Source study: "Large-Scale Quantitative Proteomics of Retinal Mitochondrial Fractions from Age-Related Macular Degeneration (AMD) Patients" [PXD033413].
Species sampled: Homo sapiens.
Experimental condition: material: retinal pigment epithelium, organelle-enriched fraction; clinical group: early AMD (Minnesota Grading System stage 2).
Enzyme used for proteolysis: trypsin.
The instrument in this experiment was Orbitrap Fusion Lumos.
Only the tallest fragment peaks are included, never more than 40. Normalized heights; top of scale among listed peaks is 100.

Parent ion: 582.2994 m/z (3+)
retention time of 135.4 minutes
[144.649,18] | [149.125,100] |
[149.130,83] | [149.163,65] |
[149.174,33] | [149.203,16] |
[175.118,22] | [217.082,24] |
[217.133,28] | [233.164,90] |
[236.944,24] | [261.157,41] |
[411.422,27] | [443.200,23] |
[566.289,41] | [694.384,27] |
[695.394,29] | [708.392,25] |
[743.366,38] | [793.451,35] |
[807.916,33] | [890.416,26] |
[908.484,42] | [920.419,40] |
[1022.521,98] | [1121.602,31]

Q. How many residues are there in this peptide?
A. 14 residues in total.

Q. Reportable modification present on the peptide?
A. No modifications to list.

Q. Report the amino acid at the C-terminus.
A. Arginine, i.e. R.

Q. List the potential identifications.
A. LFTDFVNDVKDYLR - confident, 99%

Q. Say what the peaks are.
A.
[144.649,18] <unknown> | [149.125,100] <unknown> |
[149.130,83] <unknown> | [149.163,65] <unknown> |
[149.174,33] <unknown> | [149.203,16] <unknown> |
[175.118,22] <y1> | [217.082,24] <internal TD> |
[217.133,28] <unknown> | [233.164,90] <a2> |
[236.944,24] <unknown> | [261.157,41] <b2> |
[411.422,27] <unknown> | [443.200,23] <unknown> |
[566.289,41] <y4> | [694.384,27] <y5> |
[695.394,29] <unknown> | [708.392,25] <unknown> |
[743.366,38] <unknown> | [793.451,35] <y6> |
[807.916,33] <unknown> | [890.416,26] <unknown> |
[908.484,42] <y7> | [920.419,40] <unknown> |
[1022.521,98] <y8> | [1121.602,31] <unknown>

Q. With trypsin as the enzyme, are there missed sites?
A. 1 (after K10).

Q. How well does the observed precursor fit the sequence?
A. The error is -3.9 ppm relative to the theoretical m/z of 582.3017.

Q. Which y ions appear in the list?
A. y1, y4, y5, y6, y7 and y8.